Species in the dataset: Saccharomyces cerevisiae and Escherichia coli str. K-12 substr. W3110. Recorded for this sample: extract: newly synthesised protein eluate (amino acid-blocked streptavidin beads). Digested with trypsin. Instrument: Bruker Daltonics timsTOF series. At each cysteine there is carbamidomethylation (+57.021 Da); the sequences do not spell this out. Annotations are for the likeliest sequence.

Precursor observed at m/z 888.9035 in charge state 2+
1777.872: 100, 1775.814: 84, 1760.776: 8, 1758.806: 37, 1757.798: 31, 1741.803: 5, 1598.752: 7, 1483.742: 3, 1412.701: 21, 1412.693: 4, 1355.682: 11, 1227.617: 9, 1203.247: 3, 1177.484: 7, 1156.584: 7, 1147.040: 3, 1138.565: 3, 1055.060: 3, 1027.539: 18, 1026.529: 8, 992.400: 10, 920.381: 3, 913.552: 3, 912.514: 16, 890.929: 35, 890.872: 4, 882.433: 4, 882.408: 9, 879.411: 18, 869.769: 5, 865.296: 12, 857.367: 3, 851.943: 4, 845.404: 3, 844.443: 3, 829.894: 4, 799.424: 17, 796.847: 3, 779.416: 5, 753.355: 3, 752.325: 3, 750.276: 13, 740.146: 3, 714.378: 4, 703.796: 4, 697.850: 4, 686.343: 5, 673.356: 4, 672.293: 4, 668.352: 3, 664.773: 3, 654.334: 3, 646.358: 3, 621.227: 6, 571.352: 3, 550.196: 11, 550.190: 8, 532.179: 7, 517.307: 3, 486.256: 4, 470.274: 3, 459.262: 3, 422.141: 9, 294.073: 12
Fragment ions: 294.073: y2, 470.274: b4, 532.179: y5-H2O, 550.190: y5, 621.227: y6, 686.343: b6, 697.850: b13-H2O²⁺, 750.276: y7, 799.424: b7, 865.296: y8, 912.514: b8, 1027.539: b9, 1138.565: b10-H2O, 1156.584: b10, 1227.617: b11, 1355.682: b12, 1412.701: b13, 1483.742: b14, 1598.752: b15
Peptide matches:
#1 EAIRESLLDEAQGADC (99%)
Mods: only the fixed ones
Chemical formula: C71H117N21O30S
Calculated mass: 1775.7996 Da
Precursor mass error: -4.0 ppm
Intensity explained: 28%
Bond coverage: 11 of 15
Protein match: Delta-aminolevulinic acid dehydratase (hemB, P0ACB2)
Position in protein: 228-243
Cleavage: one end was not made by the enzyme
Residues the ladder does not order: E1-R4, E5-S6